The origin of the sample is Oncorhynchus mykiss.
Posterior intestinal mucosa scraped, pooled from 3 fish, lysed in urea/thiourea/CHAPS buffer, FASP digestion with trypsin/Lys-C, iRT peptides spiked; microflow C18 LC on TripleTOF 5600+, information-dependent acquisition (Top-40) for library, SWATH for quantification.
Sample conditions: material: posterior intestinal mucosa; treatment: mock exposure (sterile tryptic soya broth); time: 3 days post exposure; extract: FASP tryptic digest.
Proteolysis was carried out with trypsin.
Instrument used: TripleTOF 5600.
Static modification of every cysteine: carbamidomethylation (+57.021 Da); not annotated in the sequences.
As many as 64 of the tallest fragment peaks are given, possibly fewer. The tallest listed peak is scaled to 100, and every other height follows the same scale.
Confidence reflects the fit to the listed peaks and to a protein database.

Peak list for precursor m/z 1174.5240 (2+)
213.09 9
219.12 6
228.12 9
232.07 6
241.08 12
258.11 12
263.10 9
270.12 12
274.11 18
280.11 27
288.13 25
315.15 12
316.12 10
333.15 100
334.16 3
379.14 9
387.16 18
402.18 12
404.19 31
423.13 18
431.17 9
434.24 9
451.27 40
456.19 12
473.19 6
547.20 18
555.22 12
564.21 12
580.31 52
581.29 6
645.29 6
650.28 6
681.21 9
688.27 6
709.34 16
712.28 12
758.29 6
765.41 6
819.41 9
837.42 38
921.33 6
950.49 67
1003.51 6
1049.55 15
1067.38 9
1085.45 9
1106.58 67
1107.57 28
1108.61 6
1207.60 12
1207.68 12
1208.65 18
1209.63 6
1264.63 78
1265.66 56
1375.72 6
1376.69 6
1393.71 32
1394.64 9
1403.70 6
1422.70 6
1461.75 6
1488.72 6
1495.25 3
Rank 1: NAFACFDEEGTGVIQEEYLR
Certainty: very strong
Molecular formula: C102H150N26O36S
Mass error: -3.9 ppm
Share of listed intensity explained: 50%
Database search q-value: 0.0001
Neutral mass: 2347.033 Da
Residues the ladder does not order: N1-F3, F6-E8, E9-T11, Q15-E16, Y18-R20
Fragment assignments: 451.27 -> y3 | 580.31 -> y4 | 837.42 -> y6 | 950.49 -> y7 | 1049.55 -> y8 | 1106.58 -> y9 | 1393.71 -> y12 | 333.15 -> b3 | 404.19 -> b4 | 564.21 -> b5 | 434.24 -> y3-NH3 | 819.41 -> y6-H2O | 1376.69 -> y12-NH3 | 315.15 -> b3-H2O | 547.20 -> b5-NH3 | 1067.38 -> b9-NH3 | 258.11 -> internal-QE | 263.10 -> internal-FD | 379.14 -> internal-FAC | 423.13 -> internal-CFD